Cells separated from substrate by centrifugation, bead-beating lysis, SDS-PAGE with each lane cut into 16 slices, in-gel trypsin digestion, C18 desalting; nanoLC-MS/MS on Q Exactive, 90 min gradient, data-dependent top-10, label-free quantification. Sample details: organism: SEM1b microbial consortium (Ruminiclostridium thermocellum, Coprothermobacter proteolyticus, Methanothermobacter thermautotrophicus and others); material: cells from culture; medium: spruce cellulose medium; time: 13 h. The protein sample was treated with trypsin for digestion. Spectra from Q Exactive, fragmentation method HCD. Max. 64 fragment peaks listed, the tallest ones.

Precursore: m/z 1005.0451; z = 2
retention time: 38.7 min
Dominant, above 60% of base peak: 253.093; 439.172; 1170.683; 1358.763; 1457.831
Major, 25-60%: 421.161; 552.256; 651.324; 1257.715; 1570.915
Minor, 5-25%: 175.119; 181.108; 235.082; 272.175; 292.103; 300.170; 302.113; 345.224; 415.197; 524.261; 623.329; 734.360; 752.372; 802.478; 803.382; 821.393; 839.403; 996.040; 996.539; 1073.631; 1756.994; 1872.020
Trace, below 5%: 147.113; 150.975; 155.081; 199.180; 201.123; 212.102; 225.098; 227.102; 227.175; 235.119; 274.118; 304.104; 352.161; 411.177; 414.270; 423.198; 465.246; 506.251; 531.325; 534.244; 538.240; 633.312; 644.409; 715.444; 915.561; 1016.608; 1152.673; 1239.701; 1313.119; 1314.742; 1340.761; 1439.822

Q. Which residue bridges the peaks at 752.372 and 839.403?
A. gap=87.031; residue=serine (S); residue mass=87.032

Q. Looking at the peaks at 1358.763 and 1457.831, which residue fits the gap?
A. Peak-to-peak difference 99.068; matches valine (V), residue mass 99.068.

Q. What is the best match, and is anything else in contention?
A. HDWIVTSPGTISALSVAVR
Certainty: firm, 99%
Other candidates: nothing close

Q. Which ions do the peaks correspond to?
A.
175.119  y_1
345.224  y_3
531.325  y_5
644.409  y_6
715.444  y_7
802.478  y_8
915.561  y_9
1016.608  y_10
1073.631  y_11
1170.683  y_12
1257.715  y_13
1358.763  y_14
1457.831  y_15
1570.915  y_16
1756.994  y_17
1872.020  y_18
253.093  b_2
439.172  b_3
552.256  b_4
651.324  b_5
752.372  b_6
839.403  b_7
1152.673  y_12-H2O
1239.701  y_13-H2O
1340.761  y_14-H2O
1439.822  y_15-H2O
235.082  b_2-H2O
421.161  b_3-H2O
534.244  b_4-H2O
633.312  b_5-H2O
734.360  b_6-H2O
821.393  b_7-H2O
225.098  a_2
411.177  a_3
524.261  a_4
623.329  a_5
996.040  p-H2O²⁺
996.539  p-NH3²⁺
155.081  int PG
201.123  int VT
272.175  int WI-CO
274.118  int DW-CO
300.170  int WI
302.113  int DW
415.197  int DWI

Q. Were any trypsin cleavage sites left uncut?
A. There are none.

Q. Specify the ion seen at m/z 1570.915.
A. Identity of m/z 1570.915: y_16 - the last 16 residues (IVTSPGTISALSVAVR), charge 1+.

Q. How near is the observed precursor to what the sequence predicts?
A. Calc. m/z 1005.0444, error +0.7 ppm.